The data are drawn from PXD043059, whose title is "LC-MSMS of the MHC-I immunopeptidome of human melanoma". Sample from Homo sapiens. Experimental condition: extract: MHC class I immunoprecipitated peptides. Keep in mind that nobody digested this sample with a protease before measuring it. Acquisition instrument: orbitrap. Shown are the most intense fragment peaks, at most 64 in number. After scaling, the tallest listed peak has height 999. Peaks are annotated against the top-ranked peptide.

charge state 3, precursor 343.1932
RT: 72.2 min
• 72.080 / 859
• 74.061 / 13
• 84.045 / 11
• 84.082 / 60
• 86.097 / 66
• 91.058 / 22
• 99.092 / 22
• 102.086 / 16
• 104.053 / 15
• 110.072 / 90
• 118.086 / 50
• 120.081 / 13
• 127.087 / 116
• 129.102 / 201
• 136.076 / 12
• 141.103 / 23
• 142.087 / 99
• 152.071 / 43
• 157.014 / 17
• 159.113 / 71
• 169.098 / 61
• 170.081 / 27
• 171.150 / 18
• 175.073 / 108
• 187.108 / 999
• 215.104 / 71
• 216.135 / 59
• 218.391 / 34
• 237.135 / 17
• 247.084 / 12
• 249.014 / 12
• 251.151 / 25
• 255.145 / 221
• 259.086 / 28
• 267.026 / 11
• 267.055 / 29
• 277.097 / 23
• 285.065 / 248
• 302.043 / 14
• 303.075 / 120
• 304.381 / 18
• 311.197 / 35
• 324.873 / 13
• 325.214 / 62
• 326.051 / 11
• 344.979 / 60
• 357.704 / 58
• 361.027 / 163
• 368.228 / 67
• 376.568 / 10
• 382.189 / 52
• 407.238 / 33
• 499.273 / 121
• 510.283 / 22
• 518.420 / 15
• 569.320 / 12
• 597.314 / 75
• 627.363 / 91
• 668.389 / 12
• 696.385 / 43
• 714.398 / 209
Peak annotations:
m/z 72.080: imm. V
m/z 84.082: imm. K-NH3
m/z 86.097: imm. L/I
m/z 104.053: imm. M
m/z 110.072: imm. H
m/z 118.086: y1+
m/z 187.108: a2+
m/z 215.104: b2+
m/z 216.135: int SK
m/z 237.135: y2-H2O+
m/z 251.151: int LH
m/z 255.145: y2+
m/z 357.704: y6++
m/z 368.228: y3+
m/z 382.189: int MLH
m/z 407.238: y7++
m/z 499.273: y4+
m/z 510.283: int KMLH
m/z 627.363: y5+
m/z 696.385: y6-H2O+
m/z 714.398: y6+
Interpretation: DVVSKMLHV (0.99)
Mods: none
Molecular formula: C45H78N12O13S
Mass error: +4.4 ppm
Intensity explained: 63%
Backbone bonds with an ion: 7 of 8
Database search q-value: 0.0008
Protein: Ribosomal protein S6 kinase alpha-2 (RPS6KA2, Q15349)
Protein positions: 647-655
Measured neutral mass: 1026.558 Da